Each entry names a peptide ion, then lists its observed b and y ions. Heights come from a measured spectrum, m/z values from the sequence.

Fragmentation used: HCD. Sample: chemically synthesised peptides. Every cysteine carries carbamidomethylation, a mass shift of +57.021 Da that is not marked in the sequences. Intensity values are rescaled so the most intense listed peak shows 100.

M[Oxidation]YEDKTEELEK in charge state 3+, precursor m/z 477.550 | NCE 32
147.113 [100%] "y1"
276.155 [40%] "y2"
311.106 [14%] "b2"
342.139 [5%] "b5 2+"
374.690 [8%] "y6 2+"
389.239 [47%] "y3"
438.737 [24%] "y7 2+"
440.149 [10%] "b3"
496.251 [46%] "y8 2+"
518.282 [56%] "y4"
521.705 [3%] "b8 2+"
555.176 [4%] "b4"
560.772 [35%] "y9 2+"
642.304 [42%] "y10 2+"
683.271 [2%] "b5"
748.372 [69%] "y6"
876.467 [8%] "y7"
991.494 [12%] "y8"
1042.403 [5%] "b8"
1120.537 [3%] "y9"

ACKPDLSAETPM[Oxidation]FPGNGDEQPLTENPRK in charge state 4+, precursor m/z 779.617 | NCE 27
147.113 [3%] "y1"
232.075 [12%] "b2"
257.658 [2%] "y4 2+"
360.170 [4%] "b3"
372.704 [3%] "y6 2+"
386.687 [2%] "b7 2+"
400.267 [5%] "y3"
422.205 [3%] "b8 2+"
477.772 [30%] "y8 2+"
486.726 [7%] "b9 2+"
514.310 [7%] "y4"
537.250 [11%] "b10 2+"
551.273 [20%] "y15 3+"
572.250 [3%] "b5"
585.777 [3%] "b11 2+"
600.295 [5%] "y16 3+"
606.323 [4%] "y10 2+"
643.352 [7%] "y5"
659.294 [8%] "b12 2+"
681.658 [64%] "y18 3+"
685.334 [8%] "b6"
692.347 [6%] "y12 2+"
715.341 [16%] "y19 3+"
732.828 [3%] "b13 2+"
744.400 [17%] "y6"
749.368 [8%] "y13 2+"
772.366 [7%] "b7"
777.879 [11%] "y14 2+"
826.405 [100%] "y15 2+"
843.403 [10%] "b8"
857.484 [5%] "y7"
899.940 [21%] "y16 2+"
954.537 [31%] "y8"
972.445 [12%] "b9"
973.457 [15%] "y17 2+"
1021.984 [29%] "y18 2+"
1073.493 [25%] "b10"

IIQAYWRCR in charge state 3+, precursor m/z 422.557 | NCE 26
175.119 [2%] "y1"
227.175 [4%] "b2"
335.150 [1%] "y2"
420.700 [3%] "y5 2+"
456.219 [13%] "y6 2+"
520.248 [100%] "y7 2+"
576.790 [56%] "y8 2+"
840.393 [1%] "y5"

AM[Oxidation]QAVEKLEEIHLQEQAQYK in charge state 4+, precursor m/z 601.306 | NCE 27
147.113 [4%] "y1"
219.080 [34%] "b2"
310.176 [7%] "y2"
347.138 [9%] "b3"
387.694 [1%] "b7 2+"
418.175 [7%] "b4"
438.235 [1%] "y3"
444.236 [1%] "b8 2+"
447.719 [1%] "y7 2+"
465.903 [5%] "b12 3+"
503.597 [1%] "b13 3+"
504.261 [6%] "y8 2+"
508.758 [1%] "b9 2+"
509.272 [4%] "y4"
517.244 [4%] "b5"
543.614 [3%] "y13 3+"
546.284 [1%] "b14 3+"
572.791 [7%] "y9 2+"
573.279 [8%] "b10 2+"
586.312 [13%] "y14 3+"
589.298 [4%] "b15 3+"
629.327 [29%] "y15 3+"
629.333 [29%] "y10 2+"
629.821 [14%] "b11 2+"
631.984 [2%] "b16 3+"
637.330 [6%] "y5"
662.349 [20%] "y16 3+"
686.029 [46%] "y17 3+"
693.854 [8%] "y11 2+"
698.349 [4%] "b18 3+"
698.350 [4%] "b12 2+"
728.715 [100%] "y18 3+"
758.376 [17%] "y12 2+"
766.373 [9%] "y6"
774.381 [3%] "b7"
777.727 [23%] "y19 3+"
814.918 [13%] "y13 2+"
878.965 [3%] "y14 2+"
883.443 [1%] "b15 2+"
894.432 [8%] "y7"
943.486 [4%] "y15 2+"
993.021 [3%] "y16 2+"
1007.516 [5%] "y8"

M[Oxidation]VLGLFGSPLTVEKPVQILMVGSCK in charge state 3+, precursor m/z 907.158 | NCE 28
147.113 [4%] "y1"
247.111 [12%] "b2"
360.195 [12%] "b3"
394.175 [3%] "y3"
451.197 [9%] "y4"
550.265 [7%] "y5"
681.306 [4%] "y6"
794.390 [3%] "y7"
907.474 [100%] "y8"
950.026 [7%] "y17 2+"
1022.052 [3%] "y19 2+"
1095.587 [9%] "y20 2+"
1180.639 [4%] "y22 2+"
1231.654 [8%] "y11"
1231.676 [8%] "b12"